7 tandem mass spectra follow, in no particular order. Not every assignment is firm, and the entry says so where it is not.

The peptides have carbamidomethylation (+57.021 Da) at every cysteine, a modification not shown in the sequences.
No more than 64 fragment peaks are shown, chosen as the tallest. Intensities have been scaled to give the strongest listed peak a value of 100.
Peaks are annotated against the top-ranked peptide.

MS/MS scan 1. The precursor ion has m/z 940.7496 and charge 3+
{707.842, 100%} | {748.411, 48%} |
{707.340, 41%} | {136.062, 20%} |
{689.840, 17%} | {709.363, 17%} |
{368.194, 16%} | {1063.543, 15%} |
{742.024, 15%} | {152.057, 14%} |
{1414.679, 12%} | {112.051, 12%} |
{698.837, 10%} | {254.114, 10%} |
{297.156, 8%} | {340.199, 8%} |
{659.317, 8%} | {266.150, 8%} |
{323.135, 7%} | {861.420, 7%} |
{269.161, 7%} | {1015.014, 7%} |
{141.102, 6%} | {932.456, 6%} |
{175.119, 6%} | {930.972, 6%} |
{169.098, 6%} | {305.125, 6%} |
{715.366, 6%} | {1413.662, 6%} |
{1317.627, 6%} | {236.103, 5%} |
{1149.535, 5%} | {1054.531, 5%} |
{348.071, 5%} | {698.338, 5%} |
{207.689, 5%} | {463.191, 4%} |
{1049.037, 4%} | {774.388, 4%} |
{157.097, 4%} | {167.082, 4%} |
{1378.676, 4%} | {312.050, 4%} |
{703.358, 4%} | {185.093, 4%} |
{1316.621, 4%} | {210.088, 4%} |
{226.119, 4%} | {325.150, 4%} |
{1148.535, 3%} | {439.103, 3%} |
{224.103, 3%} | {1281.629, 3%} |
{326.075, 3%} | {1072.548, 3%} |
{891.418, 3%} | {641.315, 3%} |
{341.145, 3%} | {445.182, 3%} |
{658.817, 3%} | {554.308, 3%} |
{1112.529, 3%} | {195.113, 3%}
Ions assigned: 175.119: y1+ | 554.308: y6+ | 748.411: y8+ | 1413.662: y14+ | 707.340: y14++ | 1112.529: y24++ | 326.075: b3+ | 930.972: y21-H3PO4++ | 1015.014: y23-H3PO4++ | 1063.543: y24-H3PO4++ | 325.150: b4-H3PO4+ | 226.119: internal-PAG | 266.150: internal-PPA
Proposed peptide: ASS[Phospho]PSSPPAGGSTGVSSARPSS[Phospho]PPPPGGAR (confidence 0.45); AS[Phospho]SPSSPPAGGSTGVSSARPSS[Phospho]PPPPGGAR (confidence 0.15); ASS[Phospho]PSSPPAGGSTGVSSARPS[Phospho]SPPPPGGAR (confidence 0.10)
The peaks do not settle the modification site.

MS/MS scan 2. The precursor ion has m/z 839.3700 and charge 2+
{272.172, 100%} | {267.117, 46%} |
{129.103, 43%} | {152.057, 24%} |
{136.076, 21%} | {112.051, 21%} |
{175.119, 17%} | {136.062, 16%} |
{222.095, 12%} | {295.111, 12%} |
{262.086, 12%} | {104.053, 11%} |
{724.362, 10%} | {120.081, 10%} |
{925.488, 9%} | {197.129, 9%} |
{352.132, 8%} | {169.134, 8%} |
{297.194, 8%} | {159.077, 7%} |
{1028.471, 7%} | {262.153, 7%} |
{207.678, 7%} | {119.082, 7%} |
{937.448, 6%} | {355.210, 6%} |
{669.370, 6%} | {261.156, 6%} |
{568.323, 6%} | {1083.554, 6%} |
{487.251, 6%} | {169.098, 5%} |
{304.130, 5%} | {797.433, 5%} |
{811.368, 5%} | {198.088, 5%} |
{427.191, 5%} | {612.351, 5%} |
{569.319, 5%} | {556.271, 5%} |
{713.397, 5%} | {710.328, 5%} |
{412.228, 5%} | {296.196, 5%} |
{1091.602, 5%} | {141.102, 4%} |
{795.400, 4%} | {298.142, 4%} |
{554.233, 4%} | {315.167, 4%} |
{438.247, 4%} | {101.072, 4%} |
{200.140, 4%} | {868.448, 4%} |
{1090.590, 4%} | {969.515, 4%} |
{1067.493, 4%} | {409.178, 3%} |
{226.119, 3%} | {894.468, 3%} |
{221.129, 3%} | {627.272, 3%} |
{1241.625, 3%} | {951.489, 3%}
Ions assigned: 175.119: y1+ | 272.172: y2+ | 554.233: y4+ | 710.328: y6+ | 811.368: y7+ | 1067.493: y10+ | 295.111: b2+ | 352.132: b3+ | 355.210: y3-H3PO4+ | 612.351: y6-H3PO4+ | 713.397: y7-H3PO4+ | 969.515: y10-H3PO4+ | 267.117: a2+ | 159.077: internal-GT | 101.072: Q immonium | 104.053: M immonium | 136.076: Y immonium
Proposed peptide: MYGTGTGAQTGVTT[Phospho]PR (confidence 0.98)

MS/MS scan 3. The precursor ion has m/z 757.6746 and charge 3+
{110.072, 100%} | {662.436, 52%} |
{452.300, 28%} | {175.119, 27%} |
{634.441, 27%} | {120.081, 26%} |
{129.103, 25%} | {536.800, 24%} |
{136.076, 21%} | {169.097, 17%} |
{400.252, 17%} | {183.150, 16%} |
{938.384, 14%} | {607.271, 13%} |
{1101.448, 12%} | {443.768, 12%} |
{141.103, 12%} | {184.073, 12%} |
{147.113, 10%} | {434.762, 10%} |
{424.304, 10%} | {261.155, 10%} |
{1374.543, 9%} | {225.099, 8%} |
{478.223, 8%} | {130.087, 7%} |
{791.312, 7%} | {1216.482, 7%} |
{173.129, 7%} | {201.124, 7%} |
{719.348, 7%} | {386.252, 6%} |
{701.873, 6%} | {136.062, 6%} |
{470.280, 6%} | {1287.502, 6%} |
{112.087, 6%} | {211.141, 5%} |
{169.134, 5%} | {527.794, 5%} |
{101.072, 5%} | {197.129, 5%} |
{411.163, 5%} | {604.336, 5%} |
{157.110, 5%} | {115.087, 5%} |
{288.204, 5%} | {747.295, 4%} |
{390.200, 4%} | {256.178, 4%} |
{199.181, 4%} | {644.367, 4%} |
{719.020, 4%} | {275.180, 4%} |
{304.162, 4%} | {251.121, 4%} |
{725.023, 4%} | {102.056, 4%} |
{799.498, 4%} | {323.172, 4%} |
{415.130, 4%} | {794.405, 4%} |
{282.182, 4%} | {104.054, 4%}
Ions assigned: 175.119: y1+ | 304.162: y2+ | 478.223: y4+ | 607.271: y5+ | 256.178: b2+ | 452.300: b4+ | 275.180: b5++ | 662.436: b6+ | 799.498: b7+ | 400.252: b7++ | 443.768: b8++ | 536.800: b10++ | 157.110: y1-H2O+ | 791.312: y7-H3PO4+ | 938.384: y8-H3PO4+ | 1101.448: y9-H3PO4+ | 1216.482: y10-H3PO4+ | 1374.543: y12-H3PO4+ | 120.081: b2-NH3++ | 434.762: b8-H2O++ | 470.280: b9-H2O++ | 527.794: b10-H2O++ | 424.304: a4+ | 634.441: a6+ | 725.023: prec-H3PO4+++ | 169.134: internal-VP-CO | 197.129: internal-VP | 225.099: internal-HS | 411.163: internal-HSAD | 102.056: E immonium | 110.072: H immonium | 112.087: R-NH3 immonium | 136.076: Y immonium
Proposed peptide: RVPVPLHSADYFS[Phospho]DESSER (confidence 0.99)

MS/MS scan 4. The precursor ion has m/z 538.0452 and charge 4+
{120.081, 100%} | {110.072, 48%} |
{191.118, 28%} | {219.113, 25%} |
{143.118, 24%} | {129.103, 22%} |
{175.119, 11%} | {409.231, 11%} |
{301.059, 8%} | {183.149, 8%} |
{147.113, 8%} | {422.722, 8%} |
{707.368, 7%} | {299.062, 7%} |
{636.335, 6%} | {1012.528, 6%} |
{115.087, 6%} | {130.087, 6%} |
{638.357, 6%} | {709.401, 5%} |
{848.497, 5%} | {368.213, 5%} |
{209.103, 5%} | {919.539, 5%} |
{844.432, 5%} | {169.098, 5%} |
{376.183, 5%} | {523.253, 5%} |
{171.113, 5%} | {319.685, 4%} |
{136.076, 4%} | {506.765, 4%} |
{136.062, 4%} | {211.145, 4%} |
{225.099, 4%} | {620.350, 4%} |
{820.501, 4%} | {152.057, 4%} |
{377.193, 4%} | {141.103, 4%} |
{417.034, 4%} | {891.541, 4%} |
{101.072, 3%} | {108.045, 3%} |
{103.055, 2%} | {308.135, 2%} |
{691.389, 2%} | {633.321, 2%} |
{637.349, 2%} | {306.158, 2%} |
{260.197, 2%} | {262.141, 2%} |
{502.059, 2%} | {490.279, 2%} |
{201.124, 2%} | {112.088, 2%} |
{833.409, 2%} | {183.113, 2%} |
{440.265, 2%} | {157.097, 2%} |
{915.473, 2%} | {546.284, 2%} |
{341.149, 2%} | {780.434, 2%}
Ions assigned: 147.113: y1+ | 262.141: y2+ | 376.183: y3+ | 523.253: y4+ | 636.335: y5+ | 707.368: y6+ | 844.432: y7+ | 422.722: y7++ | 915.473: y8+ | 1012.528: y9+ | 506.765: y9++ | 219.113: b2+ | 129.103: y1-H2O+ | 130.087: y1-NH3+ | 191.118: a2+ | 141.103: internal-AP-CO | 169.098: internal-AP | 183.113: internal-LS-H2O | 183.149: internal-PL-CO | 201.124: internal-LS | 209.103: internal-AH | 211.145: internal-PL | 306.158: internal-PAH | 377.193: internal-PAHA | 490.279: internal-PAHAL | 637.349: internal-PAHALF | 110.072: H immonium | 112.088: R-NH3 immonium | 120.081: F immonium
Proposed peptide: FAAPSRPLSPLPAHALFNDK (confidence 0.99)

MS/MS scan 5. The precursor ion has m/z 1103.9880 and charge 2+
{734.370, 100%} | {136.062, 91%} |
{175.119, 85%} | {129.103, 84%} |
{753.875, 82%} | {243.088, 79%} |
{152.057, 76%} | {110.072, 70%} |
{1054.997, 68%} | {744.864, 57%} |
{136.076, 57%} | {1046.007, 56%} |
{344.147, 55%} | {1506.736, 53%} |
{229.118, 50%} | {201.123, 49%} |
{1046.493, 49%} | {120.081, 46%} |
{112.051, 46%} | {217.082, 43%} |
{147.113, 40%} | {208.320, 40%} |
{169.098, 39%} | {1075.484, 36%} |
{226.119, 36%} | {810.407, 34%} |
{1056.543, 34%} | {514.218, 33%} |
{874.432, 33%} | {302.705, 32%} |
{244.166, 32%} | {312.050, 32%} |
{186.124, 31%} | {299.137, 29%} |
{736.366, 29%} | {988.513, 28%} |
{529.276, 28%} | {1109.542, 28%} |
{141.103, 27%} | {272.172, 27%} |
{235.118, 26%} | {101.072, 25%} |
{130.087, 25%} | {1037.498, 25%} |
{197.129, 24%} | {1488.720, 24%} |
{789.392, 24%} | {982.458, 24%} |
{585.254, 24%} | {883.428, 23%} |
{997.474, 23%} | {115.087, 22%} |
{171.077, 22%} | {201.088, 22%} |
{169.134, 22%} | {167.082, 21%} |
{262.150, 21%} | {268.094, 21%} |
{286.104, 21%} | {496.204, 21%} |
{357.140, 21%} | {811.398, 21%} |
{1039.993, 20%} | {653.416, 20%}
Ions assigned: 147.113: y1+ | 529.276: y5+ | 1046.493: y22++ | 229.118: b2+ | 344.147: b3+ | 129.103: y1-H2O+ | 130.087: y1-NH3+ | 1075.484: y10-H2O+ | 1109.542: y12-H3PO4+ | 1506.736: y17-H3PO4+ | 753.875: y17-H3PO4++ | 789.392: y18-H3PO4++ | 883.428: y20-H3PO4++ | 997.474: y22-H3PO4++ | 514.218: b5-H2O+ | 585.254: b6-H2O+ | 982.458: b11-H2O+ | 201.123: a2+ | 1054.997: prec-H3PO4++ | 299.137: internal-PSGG | 110.072: H immonium
Proposed peptide: DLDTSAPSGGVGGGRPSS[Phospho]STGHK (confidence 0.55); DLDTSAPSGGVGGGRPS[Phospho]SSTGHK (confidence 0.20)
The peaks do not settle the modification site.

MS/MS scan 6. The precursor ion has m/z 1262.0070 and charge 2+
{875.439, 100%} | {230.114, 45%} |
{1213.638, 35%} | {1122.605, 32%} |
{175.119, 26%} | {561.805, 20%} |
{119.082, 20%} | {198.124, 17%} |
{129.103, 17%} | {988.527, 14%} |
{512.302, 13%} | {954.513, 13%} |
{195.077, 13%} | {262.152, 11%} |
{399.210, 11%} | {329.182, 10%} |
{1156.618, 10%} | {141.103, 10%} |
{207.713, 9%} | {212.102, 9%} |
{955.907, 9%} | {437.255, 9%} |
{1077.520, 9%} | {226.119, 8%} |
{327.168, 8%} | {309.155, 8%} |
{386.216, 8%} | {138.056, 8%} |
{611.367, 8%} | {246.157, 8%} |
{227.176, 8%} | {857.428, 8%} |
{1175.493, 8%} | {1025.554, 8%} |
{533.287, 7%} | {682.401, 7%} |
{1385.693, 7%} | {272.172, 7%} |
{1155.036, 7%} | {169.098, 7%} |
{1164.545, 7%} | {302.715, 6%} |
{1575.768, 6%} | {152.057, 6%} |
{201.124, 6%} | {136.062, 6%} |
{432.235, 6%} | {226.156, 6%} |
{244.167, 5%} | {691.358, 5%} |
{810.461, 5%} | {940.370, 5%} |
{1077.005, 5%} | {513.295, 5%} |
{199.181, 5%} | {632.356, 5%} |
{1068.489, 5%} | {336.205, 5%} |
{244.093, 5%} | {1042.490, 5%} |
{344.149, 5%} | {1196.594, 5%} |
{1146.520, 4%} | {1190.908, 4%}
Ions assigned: 175.119: y1+ | 246.157: y2+ | 432.235: y3+ | 533.287: y4+ | 691.358: y6+ | 875.439: y8+ | 988.527: y9+ | 1156.618: y11+ | 1213.638: y12+ | 1385.693: y14+ | 857.428: y8-H2O+ | 1196.594: y12-NH3+ | 1042.490: y20-H3PO4++ | 244.093: b3-H3PO4+ | 226.119: internal-GPA
Proposed peptide: S[Phospho]SSKEES[Phospho]ENGDGPALPSSATWAR (confidence 0.45); SSS[Phospho]KEES[Phospho]ENGDGPALPSSATWAR (confidence 0.30); SS[Phospho]SKEES[Phospho]ENGDGPALPSSATWAR (confidence 0.15)
The peaks do not settle the modification site.

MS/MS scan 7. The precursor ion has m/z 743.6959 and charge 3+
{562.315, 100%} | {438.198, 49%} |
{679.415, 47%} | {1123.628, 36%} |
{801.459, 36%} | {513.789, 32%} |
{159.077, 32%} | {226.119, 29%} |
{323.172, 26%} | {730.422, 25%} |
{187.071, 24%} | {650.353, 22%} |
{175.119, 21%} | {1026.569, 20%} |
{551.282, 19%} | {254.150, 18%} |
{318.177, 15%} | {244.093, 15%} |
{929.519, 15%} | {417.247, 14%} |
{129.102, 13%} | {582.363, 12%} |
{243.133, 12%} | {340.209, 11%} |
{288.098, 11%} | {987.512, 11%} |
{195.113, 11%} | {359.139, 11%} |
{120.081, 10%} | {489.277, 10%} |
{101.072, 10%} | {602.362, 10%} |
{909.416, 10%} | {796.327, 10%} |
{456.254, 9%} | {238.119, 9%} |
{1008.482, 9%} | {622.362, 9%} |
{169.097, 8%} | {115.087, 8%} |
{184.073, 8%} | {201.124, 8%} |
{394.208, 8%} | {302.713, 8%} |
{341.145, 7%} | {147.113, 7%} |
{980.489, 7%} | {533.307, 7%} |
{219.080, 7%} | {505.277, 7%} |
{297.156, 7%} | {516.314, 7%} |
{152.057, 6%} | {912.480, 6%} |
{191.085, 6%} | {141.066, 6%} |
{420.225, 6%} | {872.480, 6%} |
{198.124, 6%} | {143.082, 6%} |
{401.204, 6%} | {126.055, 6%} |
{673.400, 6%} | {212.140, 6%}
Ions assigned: 175.119: y1+ | 489.277: y4+ | 602.362: y5+ | 673.400: y6+ | 730.422: y7+ | 801.459: y8+ | 929.519: y9+ | 1026.569: y10+ | 513.789: y10++ | 1123.628: y11+ | 562.315: y11++ | 219.080: b2+ | 456.254: y9-H2O++ | 505.277: y10-NH3++ | 288.098: b3-H3PO4+ | 359.139: b4-H3PO4+ | 796.327: b8-H3PO4+ | 909.416: b9-H3PO4+ | 1008.482: b10-H3PO4+ | 191.085: a2+ | 169.097: internal-AP | 195.113: internal-PP | 198.124: internal-PQ-CO | 201.124: internal-LS | 226.119: internal-PQ | 244.093: internal-QD | 297.156: internal-PQA | 323.172: internal-PPQ | 341.145: internal-PQD | 394.208: internal-APPQ | 438.198: internal-PPQD | 551.282: internal-PPQDL | 650.353: internal-PPQDLV | 101.072: Q immonium
Proposed peptide: SMS[Phospho]APPQDLVPPQAGALSNLR (confidence 0.90); S[Phospho]MSAPPQDLVPPQAGALSNLR (confidence 0.10)
The peaks do not settle the modification site.

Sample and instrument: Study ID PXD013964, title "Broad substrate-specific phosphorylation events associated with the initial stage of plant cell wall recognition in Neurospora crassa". The material is from Neurospora crassa. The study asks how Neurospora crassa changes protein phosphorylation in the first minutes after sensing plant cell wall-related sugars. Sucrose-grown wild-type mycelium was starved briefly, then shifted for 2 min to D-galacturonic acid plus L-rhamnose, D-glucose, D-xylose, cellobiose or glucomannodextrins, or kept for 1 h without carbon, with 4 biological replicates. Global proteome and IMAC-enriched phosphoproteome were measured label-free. Protease: trypsin. Mass spectrometer used: Q Exactive.